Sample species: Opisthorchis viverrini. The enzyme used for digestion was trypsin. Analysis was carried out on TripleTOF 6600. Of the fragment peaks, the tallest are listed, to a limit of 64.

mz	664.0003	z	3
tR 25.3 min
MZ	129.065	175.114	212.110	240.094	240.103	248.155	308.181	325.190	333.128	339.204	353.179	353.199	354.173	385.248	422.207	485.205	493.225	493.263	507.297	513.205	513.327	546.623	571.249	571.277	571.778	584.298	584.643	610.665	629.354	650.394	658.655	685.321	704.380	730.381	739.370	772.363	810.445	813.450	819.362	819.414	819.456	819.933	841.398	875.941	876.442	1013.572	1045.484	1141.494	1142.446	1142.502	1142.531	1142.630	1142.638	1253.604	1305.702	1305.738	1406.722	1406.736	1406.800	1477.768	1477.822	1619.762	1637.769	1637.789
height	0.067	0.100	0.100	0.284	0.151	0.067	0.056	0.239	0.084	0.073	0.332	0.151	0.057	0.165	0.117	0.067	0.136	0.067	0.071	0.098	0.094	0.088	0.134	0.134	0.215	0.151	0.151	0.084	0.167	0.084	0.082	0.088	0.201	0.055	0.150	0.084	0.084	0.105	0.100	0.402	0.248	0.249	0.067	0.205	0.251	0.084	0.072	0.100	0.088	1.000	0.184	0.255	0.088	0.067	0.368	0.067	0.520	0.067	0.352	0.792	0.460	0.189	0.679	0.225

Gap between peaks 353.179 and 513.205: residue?
That is a gap of 160.026, so it matches cysteine (C) with carbamidomethylation (residue mass 160.031).

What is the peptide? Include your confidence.
[Gln->pyro-Glu]-QQIC[Carbamidomethyl]ATYESLYHKPLR (firm, 99%)

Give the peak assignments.
- y1, 175.114
- b2, 240.094
- a3, 325.190
- b3, 353.179
- y3, 385.248
- int. YESL, 493.225
- y8++, 507.297
- b4, 513.205
- y14+++, 584.298
- y5, 650.394
- y12-H2O++, 730.381
- y6, 813.450
- y13++, 819.414
- y14++, 875.941
- y14++ 13C, 876.442
- y8, 1013.572
- y9, 1142.630
- y10, 1305.702
- y11, 1406.736
- y12, 1477.768
- y13-H2O, 1619.762
- y13, 1637.789